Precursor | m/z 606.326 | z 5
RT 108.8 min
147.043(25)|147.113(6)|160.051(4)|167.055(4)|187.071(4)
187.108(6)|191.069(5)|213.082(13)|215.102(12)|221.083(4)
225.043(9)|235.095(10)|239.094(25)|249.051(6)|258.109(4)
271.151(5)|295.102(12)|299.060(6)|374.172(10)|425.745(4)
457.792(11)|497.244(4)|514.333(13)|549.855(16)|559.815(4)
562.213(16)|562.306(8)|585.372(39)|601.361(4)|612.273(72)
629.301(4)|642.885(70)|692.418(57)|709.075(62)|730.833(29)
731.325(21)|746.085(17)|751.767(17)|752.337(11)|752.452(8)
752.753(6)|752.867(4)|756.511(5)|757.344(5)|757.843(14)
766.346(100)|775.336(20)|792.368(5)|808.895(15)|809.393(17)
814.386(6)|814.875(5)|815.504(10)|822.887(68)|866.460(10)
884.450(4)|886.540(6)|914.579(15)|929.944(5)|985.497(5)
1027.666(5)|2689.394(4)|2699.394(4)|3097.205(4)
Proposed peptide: NRPEDYQGGRTGEAIVDAALSALRQLVK (confident)
PTMs: none; Formula: C129H215N41O43; Protein match: Protein disulfide-isomerase A6 (PDIA6, Q15084); Position in protein: 109-136; Taxon: Homo sapiens
Peak identities:
  147.113 y1
  187.071 internal GE
  187.108 internal VD-28
  215.102 internal VD
  258.109 internal GEA
  271.151 b2
  457.792 y8^2
  497.244 b4
  514.333 y9^2
  549.855 y10^2
  585.372 y11^2
  612.273 b5
  642.885 y12^2
  692.418 y13^2
  709.075 y21^3
  730.833 b13^2
  751.767 y22^3
  756.511 y6
  757.344 b14-18^2
  757.843 b14-17^2
  766.346 b14^2
  775.336 b6
  814.386 b15-17^2
  822.887 b15^2
  914.579 y8
  929.944 b17^2
  1027.666 y9

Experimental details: The sample was taken from Homo sapiens. Recorded for this sample: strain: NB4; material: cells; medium: RPMI-1640; method: label-free nanoLC-MS/MS, Q Exactive, Top10 HCD. Cleavage enzyme: trypsin. Fragmentation mode: HCD.